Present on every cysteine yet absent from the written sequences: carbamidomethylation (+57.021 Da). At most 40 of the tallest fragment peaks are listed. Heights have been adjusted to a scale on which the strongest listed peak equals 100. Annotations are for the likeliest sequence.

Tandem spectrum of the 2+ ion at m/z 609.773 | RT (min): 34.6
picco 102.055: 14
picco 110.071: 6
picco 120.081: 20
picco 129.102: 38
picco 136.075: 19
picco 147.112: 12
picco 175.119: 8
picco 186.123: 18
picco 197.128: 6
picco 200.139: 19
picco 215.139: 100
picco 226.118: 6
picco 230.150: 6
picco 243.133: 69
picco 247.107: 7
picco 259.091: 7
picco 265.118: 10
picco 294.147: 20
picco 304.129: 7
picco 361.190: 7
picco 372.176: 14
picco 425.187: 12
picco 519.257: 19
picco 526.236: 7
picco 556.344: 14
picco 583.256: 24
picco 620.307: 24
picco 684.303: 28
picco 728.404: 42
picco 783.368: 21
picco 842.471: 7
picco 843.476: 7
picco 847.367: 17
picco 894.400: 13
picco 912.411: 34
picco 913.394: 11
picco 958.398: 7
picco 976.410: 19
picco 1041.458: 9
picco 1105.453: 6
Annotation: 215.14 = a2, 243.13 = b2, 129.10 = y1-H2O, 912.41 = y8-CH4SO, 684.30 = y6, 620.31 = y6-CH4SO, 583.26 = y5, 783.37 = y7-CH4SO, 294.15 = y2, 976.41 = y8, 519.26 = y5-CH4SO, 136.08 = immonium Y, 847.37 = y7, 372.18 = b3, 102.06 = immonium E, 425.19 = y3, 147.11 = y1, 265.12 = YT internal, 1041.46 = y9-CH4SO, 958.40 = y8-H2O, 526.24 = y4, 361.19 = y3-CH4SO, 259.09 = EE internal, 247.11 = YT-H2O internal, 1105.45 = y9, 230.15 = y2-CH4SO
Candidates:
1. LEEYTGTMM(ox)K 95%
PTMs: oxidation on M9
Chemical formula: C51H83N11O19S2
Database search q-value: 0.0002
Protein match: Secretagogin (SCGN, O76038)
Position in protein: 150-159
Measured neutral mass: 1217.531 Da

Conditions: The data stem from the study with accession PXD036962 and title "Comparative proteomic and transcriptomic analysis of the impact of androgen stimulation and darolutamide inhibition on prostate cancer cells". Sample origin: Homo sapiens. Conditions of this sample: strain: VCaP; material: prostate cancer cell line. The peptides result from digestion with trypsin. Spectra from Q Exactive Plus, fragmentation method HCD.